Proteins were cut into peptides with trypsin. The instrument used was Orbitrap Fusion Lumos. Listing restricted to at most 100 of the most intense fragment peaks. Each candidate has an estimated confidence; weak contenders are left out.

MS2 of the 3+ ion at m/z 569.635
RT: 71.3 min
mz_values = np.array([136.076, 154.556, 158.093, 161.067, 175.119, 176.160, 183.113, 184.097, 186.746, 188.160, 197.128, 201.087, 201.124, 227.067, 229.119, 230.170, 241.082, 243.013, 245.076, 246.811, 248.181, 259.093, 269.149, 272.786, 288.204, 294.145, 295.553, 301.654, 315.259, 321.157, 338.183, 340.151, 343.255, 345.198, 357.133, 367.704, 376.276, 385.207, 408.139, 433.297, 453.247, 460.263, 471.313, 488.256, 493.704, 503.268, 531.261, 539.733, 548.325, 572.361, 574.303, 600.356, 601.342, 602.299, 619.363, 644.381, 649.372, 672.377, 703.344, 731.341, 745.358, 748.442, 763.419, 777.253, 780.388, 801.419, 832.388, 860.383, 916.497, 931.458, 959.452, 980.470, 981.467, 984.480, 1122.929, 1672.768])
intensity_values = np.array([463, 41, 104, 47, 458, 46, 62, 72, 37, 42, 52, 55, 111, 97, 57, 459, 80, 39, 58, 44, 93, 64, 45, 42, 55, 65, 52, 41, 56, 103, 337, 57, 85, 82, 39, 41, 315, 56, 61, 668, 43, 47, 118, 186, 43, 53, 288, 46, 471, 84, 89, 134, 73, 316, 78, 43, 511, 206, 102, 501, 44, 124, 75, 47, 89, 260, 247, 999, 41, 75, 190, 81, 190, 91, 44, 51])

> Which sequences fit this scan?
1. (+229.16)-DGEAEEVVTN(+0.98)GK(+229.16) (confidence 0.99)

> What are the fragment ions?
183.113: int(VT-18)
201.087: int(EA)
201.124: int(VT)
229.119: int(EV)
230.170: whole tag
241.082: int(EE-18)
259.093: int(EE)
345.198: b1
376.276: y1
433.297: y2
503.268: a3
531.261: b3
548.325: y3
574.303: a4
602.299: b4
649.372: y4
703.344: a5
731.341: b5
748.442: y5
832.388: a6
860.383: b6
931.458: a7
959.452: b7

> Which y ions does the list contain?
y1, y2, y3, y4 and y5.

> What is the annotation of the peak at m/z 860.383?
It is b6 at m/z 860.383: the first 6 residues (DGEAEE), charge 1+.

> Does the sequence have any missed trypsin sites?
No site was missed.